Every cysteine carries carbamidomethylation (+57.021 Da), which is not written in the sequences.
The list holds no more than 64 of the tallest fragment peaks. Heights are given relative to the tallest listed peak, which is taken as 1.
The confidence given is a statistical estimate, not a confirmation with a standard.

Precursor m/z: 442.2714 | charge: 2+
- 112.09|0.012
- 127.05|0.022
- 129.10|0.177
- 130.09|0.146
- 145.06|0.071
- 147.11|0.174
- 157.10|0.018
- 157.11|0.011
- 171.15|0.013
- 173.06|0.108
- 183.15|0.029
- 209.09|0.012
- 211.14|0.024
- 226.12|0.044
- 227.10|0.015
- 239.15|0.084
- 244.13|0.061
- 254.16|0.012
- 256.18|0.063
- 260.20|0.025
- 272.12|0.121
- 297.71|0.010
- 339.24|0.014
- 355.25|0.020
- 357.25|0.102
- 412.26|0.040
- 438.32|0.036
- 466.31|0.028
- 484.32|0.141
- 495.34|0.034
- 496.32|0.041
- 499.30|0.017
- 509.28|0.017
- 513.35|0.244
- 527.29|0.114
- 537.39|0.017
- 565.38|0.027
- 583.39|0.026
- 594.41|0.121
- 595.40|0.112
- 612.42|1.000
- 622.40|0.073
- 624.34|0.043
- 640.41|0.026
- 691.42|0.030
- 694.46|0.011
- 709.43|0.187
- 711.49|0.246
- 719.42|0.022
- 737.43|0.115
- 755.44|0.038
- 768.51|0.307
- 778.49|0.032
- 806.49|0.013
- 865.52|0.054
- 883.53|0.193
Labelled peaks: y5 = 612.42; y7 = 768.51; y6 = 711.49; y4 = 513.35; prec = 883.53; a7 = 709.43; y1-H2O = 129.10; y1 = 147.11; y1-NH3 = 130.09; b3 = 272.12; b7 = 737.43; b5 = 527.29; y5-NH3 = 595.40; b2 = 173.06; y3 = 357.25; a2 = 145.06; int. VR = 256.18; a3 = 244.13; b6 = 624.34; y4-NH3 = 496.32; int. GVVR = 412.26; y4-H2O = 495.34; int. PL-CO = 183.15; int. VRPL = 466.31; y2 = 260.20; int. PL = 211.14; b7-H2O = 719.42; int. GV = 157.10; a5 = 499.30; b5-H2O = 509.28; y3-H2O = 339.24; int. RP = 254.16; immonium R-NH3 = 112.09; y6-NH3 = 694.46
Likeliest peptide: DGVVRPLK - 0.99
Modified residues: none; Formula: C39H70N12O11; Error: -0.5 ppm; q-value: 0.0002; Measured neutral mass: 882.528 Da

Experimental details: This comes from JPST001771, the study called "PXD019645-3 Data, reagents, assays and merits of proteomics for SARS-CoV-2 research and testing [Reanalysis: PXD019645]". Sample details: material: cells. For digestion, trypsin was used. MS used: Orbitrap Fusion Lumos.